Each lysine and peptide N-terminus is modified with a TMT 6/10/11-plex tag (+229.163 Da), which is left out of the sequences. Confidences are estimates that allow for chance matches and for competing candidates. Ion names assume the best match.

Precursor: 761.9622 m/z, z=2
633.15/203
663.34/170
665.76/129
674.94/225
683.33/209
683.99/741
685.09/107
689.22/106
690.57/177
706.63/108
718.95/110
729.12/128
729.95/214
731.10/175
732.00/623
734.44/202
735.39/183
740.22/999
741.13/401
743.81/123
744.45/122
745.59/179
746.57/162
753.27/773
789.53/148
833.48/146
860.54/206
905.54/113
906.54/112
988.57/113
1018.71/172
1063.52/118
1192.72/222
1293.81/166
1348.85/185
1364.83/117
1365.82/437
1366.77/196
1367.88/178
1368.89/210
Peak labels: 690.57 y4, 789.53 y5 +V, 860.54 y6 +A, 988.57 y7 +Q, 1192.72 y9 +GF, 663.34 b4, 734.44 b5 +A, 833.48 b6 +V, 1348.85 b9 +TGK, 674.94 b9++, 753.27 precursor-H2O++
What it could be:
1. TGFQAVTGKR | very strong
Calculated monoisotopic mass: 1521.9033 Da; Precursor error: +4.3 ppm; Cleavages seen: 6 of 9; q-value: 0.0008; Protein: Eukaryotic translation initiation factor 2 subunit 2 (EIF2S2, P20042); Location: 316-325

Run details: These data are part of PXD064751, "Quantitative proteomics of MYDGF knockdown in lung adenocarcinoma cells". Origin (species): Homo sapiens. The proteins were cleaved with trypsin. Instrument: Orbitrap Fusion Lumos, CID. Fragment m/z values are accurate only to about 0.5.